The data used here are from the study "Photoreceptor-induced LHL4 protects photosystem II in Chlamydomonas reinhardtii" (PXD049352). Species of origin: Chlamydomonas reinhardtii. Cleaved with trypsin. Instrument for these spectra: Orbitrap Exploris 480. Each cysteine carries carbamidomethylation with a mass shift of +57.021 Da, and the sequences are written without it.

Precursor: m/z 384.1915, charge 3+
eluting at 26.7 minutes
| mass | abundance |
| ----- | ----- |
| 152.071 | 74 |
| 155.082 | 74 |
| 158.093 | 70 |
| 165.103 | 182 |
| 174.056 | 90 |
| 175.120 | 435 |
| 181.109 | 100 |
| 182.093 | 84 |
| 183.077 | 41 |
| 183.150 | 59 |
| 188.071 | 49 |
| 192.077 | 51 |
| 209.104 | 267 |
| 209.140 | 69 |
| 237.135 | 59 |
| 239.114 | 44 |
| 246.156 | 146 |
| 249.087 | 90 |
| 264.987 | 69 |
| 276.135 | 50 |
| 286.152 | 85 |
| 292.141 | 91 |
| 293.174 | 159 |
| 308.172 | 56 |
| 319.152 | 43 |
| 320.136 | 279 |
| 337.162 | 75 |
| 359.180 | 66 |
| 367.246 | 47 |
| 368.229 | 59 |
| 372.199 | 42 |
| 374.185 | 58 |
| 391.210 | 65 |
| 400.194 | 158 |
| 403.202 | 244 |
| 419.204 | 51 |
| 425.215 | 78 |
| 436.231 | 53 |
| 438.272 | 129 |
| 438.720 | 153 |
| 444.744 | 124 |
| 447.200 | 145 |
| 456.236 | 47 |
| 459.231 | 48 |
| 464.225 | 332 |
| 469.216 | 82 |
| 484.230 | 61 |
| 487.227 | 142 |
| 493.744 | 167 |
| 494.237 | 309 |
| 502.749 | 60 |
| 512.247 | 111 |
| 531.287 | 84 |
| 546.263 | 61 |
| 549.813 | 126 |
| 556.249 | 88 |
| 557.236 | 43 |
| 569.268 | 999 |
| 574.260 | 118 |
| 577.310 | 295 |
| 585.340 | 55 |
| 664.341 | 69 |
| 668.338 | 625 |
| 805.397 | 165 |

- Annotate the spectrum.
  {"158.09": "y1-NH3", "175.12": "y1", "246.16": "y2", "286.15": "b2", "372.20": "a3", "400.19": "b3", "403.20": "int LW[Dioxidation]A", "447.20": "y3-NH3", "459.23": "a4", "464.23": "y3", "469.22": "b4-H2O", "487.23": "b4", "546.26": "a5", "556.25": "b5-H2O", "557.24": "b5-NH3", "574.26": "b5", "577.31": "y4", "664.34": "y5"}

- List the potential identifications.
  RENSSLW[Dioxidation]AR (confidence 90%)

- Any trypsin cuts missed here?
  Missed cleavages: 1; C-terminal to R1.

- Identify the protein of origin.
  Photosystem II protein D1 (psbA, P07753), residues 8 to 16.